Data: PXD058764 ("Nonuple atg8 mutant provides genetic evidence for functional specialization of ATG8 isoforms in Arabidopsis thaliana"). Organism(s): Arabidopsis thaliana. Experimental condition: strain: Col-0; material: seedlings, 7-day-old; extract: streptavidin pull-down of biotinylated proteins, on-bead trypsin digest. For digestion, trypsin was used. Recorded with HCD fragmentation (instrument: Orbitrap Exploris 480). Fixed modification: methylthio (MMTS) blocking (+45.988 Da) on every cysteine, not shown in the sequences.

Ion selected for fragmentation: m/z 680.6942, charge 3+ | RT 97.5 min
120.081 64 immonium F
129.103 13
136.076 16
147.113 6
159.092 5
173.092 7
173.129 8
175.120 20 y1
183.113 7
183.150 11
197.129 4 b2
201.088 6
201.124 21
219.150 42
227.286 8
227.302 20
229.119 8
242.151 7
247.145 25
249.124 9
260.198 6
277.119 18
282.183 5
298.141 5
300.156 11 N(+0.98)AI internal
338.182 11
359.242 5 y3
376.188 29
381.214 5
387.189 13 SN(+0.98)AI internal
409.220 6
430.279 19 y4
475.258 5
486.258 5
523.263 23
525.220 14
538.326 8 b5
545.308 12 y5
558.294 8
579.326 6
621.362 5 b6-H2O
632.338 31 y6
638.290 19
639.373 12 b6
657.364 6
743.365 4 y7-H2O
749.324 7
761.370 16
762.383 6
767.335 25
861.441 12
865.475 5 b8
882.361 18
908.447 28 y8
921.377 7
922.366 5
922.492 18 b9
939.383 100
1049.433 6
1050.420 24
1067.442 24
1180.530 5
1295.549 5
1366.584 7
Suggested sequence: VPVLETPEGPIFESN(+0.98)AIAR
Probability: 0.99
Mods: deamidation on N15 | Calculated mass: 2039.0575 Da | Precursor error: +1.6 ppm | Intensity explained: 28% | Cleavages seen: 11 of 18 | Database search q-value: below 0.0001 | Precursor neutral mass: 2039.061 Da